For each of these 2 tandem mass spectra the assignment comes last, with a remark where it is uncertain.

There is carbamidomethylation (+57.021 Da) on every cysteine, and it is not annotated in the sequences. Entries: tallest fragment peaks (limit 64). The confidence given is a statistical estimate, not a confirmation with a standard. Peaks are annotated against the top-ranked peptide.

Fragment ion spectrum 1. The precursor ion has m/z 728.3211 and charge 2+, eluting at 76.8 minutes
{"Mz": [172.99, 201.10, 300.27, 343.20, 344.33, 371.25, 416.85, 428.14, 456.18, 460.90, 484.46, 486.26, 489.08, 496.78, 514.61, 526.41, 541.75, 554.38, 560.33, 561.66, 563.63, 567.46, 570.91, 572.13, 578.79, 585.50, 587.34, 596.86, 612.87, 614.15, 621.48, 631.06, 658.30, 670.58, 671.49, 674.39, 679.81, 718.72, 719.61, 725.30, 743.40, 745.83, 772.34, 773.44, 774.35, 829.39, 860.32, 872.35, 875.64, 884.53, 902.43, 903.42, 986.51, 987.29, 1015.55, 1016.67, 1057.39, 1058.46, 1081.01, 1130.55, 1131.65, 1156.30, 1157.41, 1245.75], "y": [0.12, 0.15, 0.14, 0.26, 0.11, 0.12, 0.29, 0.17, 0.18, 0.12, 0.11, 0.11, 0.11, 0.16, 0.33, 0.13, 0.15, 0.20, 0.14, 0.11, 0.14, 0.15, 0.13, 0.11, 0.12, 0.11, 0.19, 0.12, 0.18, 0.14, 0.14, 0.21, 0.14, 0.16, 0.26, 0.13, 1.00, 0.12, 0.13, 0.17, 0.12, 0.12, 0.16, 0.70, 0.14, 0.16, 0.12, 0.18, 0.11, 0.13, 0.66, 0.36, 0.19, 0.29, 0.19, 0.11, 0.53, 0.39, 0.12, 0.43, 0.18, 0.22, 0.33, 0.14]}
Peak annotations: {"a2": 172.99, "b2": 201.10, "b3": 300.27, "a4": 371.25, "b6-H2O": 567.46, "y10++": 578.79, "b6": 585.50, "precursor-H2O++": 719.61, "y8": 986.51, "y9": 1057.39, "y9 iso1": 1058.46, "y10": 1156.30}
Suggested sequence: SLVVADFGCGDCR (0.50)

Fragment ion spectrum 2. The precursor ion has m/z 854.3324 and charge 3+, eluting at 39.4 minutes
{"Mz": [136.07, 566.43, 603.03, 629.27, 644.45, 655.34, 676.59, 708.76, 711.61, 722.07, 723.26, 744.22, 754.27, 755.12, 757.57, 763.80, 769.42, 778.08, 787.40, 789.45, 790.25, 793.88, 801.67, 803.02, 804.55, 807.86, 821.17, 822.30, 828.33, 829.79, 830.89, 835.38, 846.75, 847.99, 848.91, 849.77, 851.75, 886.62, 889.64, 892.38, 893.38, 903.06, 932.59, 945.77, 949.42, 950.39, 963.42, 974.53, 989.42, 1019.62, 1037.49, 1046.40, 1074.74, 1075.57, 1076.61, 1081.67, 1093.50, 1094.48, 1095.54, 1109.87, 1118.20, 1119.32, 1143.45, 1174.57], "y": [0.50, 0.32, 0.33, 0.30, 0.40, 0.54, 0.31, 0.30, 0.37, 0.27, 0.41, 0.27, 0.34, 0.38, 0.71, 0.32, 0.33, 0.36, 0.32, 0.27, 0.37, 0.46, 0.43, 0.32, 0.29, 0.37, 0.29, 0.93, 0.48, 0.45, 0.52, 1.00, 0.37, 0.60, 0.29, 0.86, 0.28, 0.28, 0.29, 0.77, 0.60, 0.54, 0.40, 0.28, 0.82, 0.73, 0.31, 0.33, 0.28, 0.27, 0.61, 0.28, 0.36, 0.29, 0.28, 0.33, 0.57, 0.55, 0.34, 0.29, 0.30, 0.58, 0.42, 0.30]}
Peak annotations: {"imm Y": 136.07, "b16-H2O++": 644.45, "y20++": 801.67, "y21++": 829.79, "y10": 835.38, "y11": 892.38, "y12": 949.42, "y24-H2O++": 989.42, "b26++ or y26-H2O++": 1046.40, "y14": 1093.50, "b14-H2O": 1143.45}
Suggested sequence: GSYGSGGSSYGSGGGSYGSGGGGGGHGSYGS (0.90)
Mass error: -0.2 ppm
Order not fixed by the main ion series: G1-Y10, S12-Y17, G18-S19, G22-S31

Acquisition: Sample from Homo sapiens. BioID proximity labelling with FOPNL as bait was used to find proteins near the centrosomal pool of FOPNL in human cells. Centrosome-nucleus complexes from Flp-In HEK293 cells expressing myc-BirA-FOPNL or myc-BirA alone were purified on streptavidin and analysed by label-free LC-MS/MS, with 2 and 3 replicates respectively. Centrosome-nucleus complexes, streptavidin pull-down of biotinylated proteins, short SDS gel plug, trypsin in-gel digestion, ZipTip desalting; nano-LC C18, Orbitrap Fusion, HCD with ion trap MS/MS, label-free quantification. The sample: strain: HEK293 Flp-In T-REx; material: centrosome-nucleus complexes; extract: streptavidin pull-down (BioID). Proteolysis was carried out with trypsin. Instrument and fragmentation method: Orbitrap Fusion, CID. Expect fragment mass errors of up to 0.5 m/z.